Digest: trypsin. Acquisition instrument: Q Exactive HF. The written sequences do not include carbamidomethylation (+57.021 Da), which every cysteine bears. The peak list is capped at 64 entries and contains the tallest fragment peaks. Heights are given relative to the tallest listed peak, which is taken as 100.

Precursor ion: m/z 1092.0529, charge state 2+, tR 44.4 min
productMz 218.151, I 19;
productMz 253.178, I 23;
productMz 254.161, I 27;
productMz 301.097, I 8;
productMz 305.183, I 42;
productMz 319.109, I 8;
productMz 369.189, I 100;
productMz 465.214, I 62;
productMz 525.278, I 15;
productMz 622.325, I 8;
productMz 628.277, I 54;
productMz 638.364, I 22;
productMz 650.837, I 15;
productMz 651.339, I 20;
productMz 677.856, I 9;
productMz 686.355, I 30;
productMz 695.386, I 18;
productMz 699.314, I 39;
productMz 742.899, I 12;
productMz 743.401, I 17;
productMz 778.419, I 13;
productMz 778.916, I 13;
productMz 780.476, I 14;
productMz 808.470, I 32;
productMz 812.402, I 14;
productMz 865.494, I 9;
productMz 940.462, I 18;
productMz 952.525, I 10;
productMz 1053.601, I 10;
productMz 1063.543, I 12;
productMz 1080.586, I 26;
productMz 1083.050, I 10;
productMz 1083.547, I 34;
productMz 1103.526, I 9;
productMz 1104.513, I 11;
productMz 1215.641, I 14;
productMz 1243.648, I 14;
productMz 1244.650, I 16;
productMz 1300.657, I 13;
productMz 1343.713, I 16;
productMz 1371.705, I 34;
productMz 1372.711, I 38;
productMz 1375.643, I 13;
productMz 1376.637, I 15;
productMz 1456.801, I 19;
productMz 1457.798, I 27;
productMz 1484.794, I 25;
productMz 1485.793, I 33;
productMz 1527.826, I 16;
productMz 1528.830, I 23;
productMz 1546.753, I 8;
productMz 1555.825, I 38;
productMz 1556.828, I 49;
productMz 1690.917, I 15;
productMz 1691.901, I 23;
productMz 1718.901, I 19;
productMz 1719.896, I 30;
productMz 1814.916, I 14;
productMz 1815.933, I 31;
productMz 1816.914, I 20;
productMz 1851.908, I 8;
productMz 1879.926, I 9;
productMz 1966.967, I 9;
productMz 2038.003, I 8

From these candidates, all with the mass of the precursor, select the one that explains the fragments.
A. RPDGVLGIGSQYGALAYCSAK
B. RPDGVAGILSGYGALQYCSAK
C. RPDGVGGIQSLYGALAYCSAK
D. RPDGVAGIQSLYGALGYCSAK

Answer: A
b and y ion matches: 30 for A, 14 for B, 24 for C and 11 for D.

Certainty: 0.99
Marked peaks: 218.151 (y2), 254.161 (b2), 301.097 (internal CSA-18), 305.183 (y3), 319.109 (internal CSA), 369.189 (b3), 465.214 (y4), 525.278 (b5), 622.325 (b12^2+), 628.277 (y5), 638.364 (b6), 650.837 (b13^2+), 651.339 (b13^2+ 13C), 686.355 (b14^2+), 695.386 (b7), 699.314 (y6), 742.899 (b15^2+), 743.401 (b15^2+ 13C), 778.419 (b16^2+), 778.916 (b16^2+ 13C), 780.476 (a8), 808.470 (b8), 812.402 (y7), 865.494 (b9), 940.462 (y9), 952.525 (b10), 1080.586 (b11), 1083.050 (prec-18^2+), 1083.547 (prec-17^2+), 1103.526 (y10), 1243.648 (b12), 1244.650 (b12 13C), 1300.657 (b13), 1343.713 (a14), 1371.705 (b14), 1372.711 (b14 13C), 1375.643 (y13), 1376.637 (y13 13C), 1456.801 (a15), 1457.798 (a15 13C), 1484.794 (b15), 1485.793 (b15 13C), 1527.826 (a16), 1528.830 (a16 13C), 1555.825 (b16), 1556.828 (b16 13C), 1718.901 (b17), 1719.896 (b17 13C), 1814.916 (y18)